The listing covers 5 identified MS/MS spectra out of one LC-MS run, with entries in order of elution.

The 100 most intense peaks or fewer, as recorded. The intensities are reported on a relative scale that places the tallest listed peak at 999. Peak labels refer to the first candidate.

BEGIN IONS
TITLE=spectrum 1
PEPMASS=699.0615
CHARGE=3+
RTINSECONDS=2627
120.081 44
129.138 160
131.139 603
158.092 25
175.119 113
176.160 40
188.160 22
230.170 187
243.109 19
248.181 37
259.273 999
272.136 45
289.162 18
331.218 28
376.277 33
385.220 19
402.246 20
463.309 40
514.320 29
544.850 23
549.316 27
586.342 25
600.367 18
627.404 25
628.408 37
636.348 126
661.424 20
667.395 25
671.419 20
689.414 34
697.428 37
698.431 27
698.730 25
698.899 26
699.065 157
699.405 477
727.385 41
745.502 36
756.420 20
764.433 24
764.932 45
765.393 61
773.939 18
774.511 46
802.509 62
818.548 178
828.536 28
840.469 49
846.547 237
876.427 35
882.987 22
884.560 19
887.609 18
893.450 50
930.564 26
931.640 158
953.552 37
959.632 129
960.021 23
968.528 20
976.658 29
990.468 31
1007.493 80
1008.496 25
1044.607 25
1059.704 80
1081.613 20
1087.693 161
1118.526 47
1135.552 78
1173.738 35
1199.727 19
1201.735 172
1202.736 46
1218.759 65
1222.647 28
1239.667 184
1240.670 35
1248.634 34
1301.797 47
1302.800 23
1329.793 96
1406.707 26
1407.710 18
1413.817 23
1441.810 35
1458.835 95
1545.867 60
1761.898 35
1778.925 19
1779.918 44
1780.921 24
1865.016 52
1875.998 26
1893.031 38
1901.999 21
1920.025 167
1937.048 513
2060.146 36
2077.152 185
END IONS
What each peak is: [(175.12, "y1"), (289.16, "y2"), (402.25, "y3"), (549.32, "y4"), (636.35, "y5"), (765.39, "y6"), (893.45, "y7"), (1007.49, "y8"), (1135.55, "y9"), (1248.63, "y10"), (1406.71, "y12"), (331.22, "b1"), (745.50, "b3"), (846.55, "b4"), (959.63, "b5"), (1087.69, "b6"), (1201.74, "b7"), (1329.79, "b8"), (1458.84, "b9"), (1545.87, "b10"), (158.09, "y1-NH3"), (272.14, "y2-NH3"), (385.22, "y3-NH3"), (876.43, "y7-NH3"), (990.47, "y8-NH3"), (1118.53, "y9-NH3"), (828.54, "b4-H2O"), (1441.81, "b9-NH3"), (764.43, "b10-H2O 2+"), (764.93, "b10-NH3 2+"), (818.55, "a4"), (931.64, "a5"), (1173.74, "a7"), (1301.80, "a8"), (698.73, "prec 3+"), (120.08, "immonium F"), (230.17, "tag ion"), (129.14, "tag reporter"), (131.14, "tag reporter"), (699.07, "prec 3+ 13C"), (1008.50, "y8 13C"), (1202.74, "b7 13C"), (1302.80, "a8 13C"), (1407.71, "y12 13C")]
Putative IDs:
#1 [TMT6plex]-TK[TMT6plex]GTIQNQESFLNR picked at isotope +1 | 0.99
Taxon: Bacillus subtilis
Stretches of unproven order: none

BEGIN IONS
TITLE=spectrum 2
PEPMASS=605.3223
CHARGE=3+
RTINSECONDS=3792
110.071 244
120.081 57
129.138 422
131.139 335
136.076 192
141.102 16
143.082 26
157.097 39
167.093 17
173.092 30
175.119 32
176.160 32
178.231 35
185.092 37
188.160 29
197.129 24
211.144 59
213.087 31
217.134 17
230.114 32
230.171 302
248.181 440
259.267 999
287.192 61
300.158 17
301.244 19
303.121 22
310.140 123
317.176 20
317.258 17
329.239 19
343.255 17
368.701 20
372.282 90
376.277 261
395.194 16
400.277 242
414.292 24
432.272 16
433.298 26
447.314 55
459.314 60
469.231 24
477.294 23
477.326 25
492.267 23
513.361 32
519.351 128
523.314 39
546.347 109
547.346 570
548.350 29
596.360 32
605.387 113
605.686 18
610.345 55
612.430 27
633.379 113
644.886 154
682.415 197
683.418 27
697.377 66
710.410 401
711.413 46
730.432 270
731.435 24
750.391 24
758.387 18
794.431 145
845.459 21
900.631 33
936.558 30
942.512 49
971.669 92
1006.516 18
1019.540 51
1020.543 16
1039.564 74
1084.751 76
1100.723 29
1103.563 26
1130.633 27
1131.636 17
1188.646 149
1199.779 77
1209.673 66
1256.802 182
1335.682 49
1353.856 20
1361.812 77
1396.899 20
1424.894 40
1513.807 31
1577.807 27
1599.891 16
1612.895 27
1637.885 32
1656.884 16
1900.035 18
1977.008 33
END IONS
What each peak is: [(376.28, "y1"), (523.31, "y2"), (610.35, "y3"), (697.38, "y4"), (794.43, "y5"), (1006.52, "y7"), (1103.56, "y8"), (287.19, "b1"), (400.28, "b2"), (547.35, "b3"), (710.41, "b4"), (1019.54, "b7"), (459.31, "y2-CH4SO"), (546.35, "y3-CH4SO"), (633.38, "y4-CH4SO"), (730.43, "y5-CH4SO"), (845.46, "y6-CH4SO"), (942.51, "y7-CH4SO"), (1039.56, "y8-CH4SO"), (372.28, "a2"), (519.35, "a3"), (682.42, "a4"), (310.14, "int(PPD)"), (120.08, "immonium F"), (136.08, "immonium Y"), (230.17, "tag ion"), (129.14, "tag reporter"), (131.14, "tag reporter"), (548.35, "b3 13C"), (683.42, "a4 13C"), (711.41, "b4 13C"), (731.44, "y5-CH4SO 13C"), (1020.54, "b7 13C")]
Putative IDs:
#1 [TMT6plex]-GLFYPPDPSSM[Oxidation]K[TMT6plex] picked at isotope +1 | 0.99
Taxon: Bacillus subtilis
Stretches of unproven order: P6-D7

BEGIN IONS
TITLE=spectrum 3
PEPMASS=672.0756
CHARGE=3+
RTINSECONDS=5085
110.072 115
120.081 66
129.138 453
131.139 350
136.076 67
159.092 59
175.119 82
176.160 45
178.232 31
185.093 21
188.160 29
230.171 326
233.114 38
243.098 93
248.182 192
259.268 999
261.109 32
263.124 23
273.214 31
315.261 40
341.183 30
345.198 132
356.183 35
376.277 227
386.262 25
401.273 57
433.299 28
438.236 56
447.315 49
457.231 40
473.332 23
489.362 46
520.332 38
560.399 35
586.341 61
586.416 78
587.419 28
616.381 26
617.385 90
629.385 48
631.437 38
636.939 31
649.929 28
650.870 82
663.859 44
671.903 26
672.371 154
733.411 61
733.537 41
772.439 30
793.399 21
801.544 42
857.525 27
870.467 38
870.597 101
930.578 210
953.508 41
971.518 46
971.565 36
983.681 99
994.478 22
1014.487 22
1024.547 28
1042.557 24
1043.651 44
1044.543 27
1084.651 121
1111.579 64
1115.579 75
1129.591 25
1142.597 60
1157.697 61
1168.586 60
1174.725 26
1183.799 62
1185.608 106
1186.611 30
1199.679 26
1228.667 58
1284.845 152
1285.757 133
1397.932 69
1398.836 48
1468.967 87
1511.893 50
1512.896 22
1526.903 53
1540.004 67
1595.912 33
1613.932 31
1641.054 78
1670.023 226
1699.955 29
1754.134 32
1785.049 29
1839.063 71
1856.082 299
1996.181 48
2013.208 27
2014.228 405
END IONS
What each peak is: [(175.12, "y1"), (616.38, "y5"), (857.53, "y7"), (971.57, "y8"), (1084.65, "y9"), (1199.68, "y10"), (1670.02, "y12"), (345.20, "b1"), (930.58, "b4"), (1043.65, "b5"), (1157.70, "b6"), (1285.76, "b7"), (1398.84, "b8"), (1526.90, "b9"), (1613.93, "b10"), (1595.91, "b10-H2O"), (230.17, "tag ion"), (129.14, "tag reporter"), (131.14, "tag reporter")]
Putative IDs:
#1 [TMT6plex]-N[Deamidated]K[TMT6plex]IDINQLQSLLR | 0.99
Taxon: Bacillus subtilis
Stretches of unproven order: K2-I3

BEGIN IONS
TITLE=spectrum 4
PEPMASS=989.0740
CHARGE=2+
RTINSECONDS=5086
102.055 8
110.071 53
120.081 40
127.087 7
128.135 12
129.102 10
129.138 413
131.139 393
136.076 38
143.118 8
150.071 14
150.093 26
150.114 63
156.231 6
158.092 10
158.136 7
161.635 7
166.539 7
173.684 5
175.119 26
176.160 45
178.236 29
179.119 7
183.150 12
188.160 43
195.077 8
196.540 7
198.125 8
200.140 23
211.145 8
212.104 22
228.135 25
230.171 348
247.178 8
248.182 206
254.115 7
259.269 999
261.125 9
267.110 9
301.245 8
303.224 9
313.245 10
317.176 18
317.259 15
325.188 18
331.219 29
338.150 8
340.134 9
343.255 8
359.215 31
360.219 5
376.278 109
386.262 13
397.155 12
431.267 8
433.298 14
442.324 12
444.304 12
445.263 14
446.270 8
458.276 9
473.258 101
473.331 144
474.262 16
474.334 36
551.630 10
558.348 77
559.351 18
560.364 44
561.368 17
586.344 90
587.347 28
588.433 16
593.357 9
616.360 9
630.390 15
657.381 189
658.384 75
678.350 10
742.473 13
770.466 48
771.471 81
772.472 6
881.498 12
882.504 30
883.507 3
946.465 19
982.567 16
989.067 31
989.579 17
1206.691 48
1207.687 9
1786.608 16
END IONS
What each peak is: [(376.28, "y1"), (473.33, "y2"), (560.36, "y3"), (881.50, "y6"), (359.22, "b1"), (473.26, "b2"), (586.34, "b3"), (657.38, "b4"), (770.47, "b5"), (331.22, "a1"), (445.26, "a2"), (558.35, "a3"), (742.47, "a5"), (325.19, "int(LPN)"), (102.06, "immonium E"), (120.08, "immonium F"), (230.17, "tag ion"), (128.14, "tag reporter"), (129.14, "tag reporter"), (131.14, "tag reporter"), (360.22, "b1 13C"), (446.27, "a2 13C"), (474.26, "b2 13C"), (474.33, "y2 13C"), (559.35, "a3 13C"), (561.37, "y3 13C"), (587.35, "b3 13C"), (658.38, "b4 13C"), (771.47, "b5 13C"), (772.47, "b5 13C2"), (882.50, "y6 13C"), (883.51, "y6 13C2")]
Putative IDs:
#1 [TMT6plex]-ENIALPNLSSFSPK[TMT6plex] picked at isotope +2 | 0.99
Taxon: Bacillus subtilis
Stretches of unproven order: P6-L8, S9-F11

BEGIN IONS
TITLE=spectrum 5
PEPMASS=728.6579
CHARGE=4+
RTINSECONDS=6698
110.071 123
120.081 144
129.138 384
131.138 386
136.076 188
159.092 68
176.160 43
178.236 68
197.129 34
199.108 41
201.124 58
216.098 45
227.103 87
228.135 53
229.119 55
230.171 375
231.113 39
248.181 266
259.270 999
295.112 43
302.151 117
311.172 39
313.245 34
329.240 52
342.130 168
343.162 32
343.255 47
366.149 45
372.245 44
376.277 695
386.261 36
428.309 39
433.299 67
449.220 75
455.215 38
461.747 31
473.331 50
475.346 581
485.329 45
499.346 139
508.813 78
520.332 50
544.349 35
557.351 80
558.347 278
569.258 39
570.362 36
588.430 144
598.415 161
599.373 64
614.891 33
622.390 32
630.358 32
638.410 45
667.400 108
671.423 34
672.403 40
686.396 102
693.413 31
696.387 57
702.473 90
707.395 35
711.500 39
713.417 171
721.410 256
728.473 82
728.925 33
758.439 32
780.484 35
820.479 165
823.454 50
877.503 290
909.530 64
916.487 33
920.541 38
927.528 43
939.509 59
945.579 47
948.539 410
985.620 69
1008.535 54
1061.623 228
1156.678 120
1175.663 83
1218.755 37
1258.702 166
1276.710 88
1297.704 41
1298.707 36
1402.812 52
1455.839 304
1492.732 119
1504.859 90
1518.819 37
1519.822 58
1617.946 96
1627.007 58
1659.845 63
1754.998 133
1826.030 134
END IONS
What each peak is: [(376.28, "y1"), (475.35, "y2"), (588.43, "y3"), (702.47, "y4"), (1156.68, "y8"), (343.26, "b1"), (558.35, "b3"), (721.41, "b4"), (820.48, "b5"), (877.50, "b6"), (948.54, "b7"), (1061.62, "b8"), (1175.66, "b9"), (1276.71, "b10"), (1258.70, "b10-H2O"), (1518.82, "b12-H2O"), (693.41, "a4"), (920.54, "a7"), (228.14, "int(VGA)"), (342.13, "int(PED)"), (343.16, "int(DLN)"), (366.15, "int(M[Oxidation]FA)"), (455.22, "int(PEDL)"), (569.26, "int(PEDLN)"), (120.08, "immonium F"), (136.08, "immonium Y"), (230.17, "tag ion"), (129.14, "tag reporter"), (131.14, "tag reporter"), (1519.82, "b12-H2O 13C")]
Putative IDs:
#1 [TMT6plex]-LSQYVGALNTIM[Oxidation]FAPEDLNLVK[TMT6plex] picked at isotope +1 | 0.99
Taxon: Bacillus subtilis
Stretches of unproven order: S2-Q3, I11-A14, P15-L18

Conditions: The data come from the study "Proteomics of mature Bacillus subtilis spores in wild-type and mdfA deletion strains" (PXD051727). In terms of species, the sample is from Bacillus subtilis PY79. Sample details: strain: PY79; material: mature spores; extract: high pH reversed-phase peptide fraction; fraction: 6. The proteins were cleaved with trypsin. Spectrometer: Orbitrap Fusion.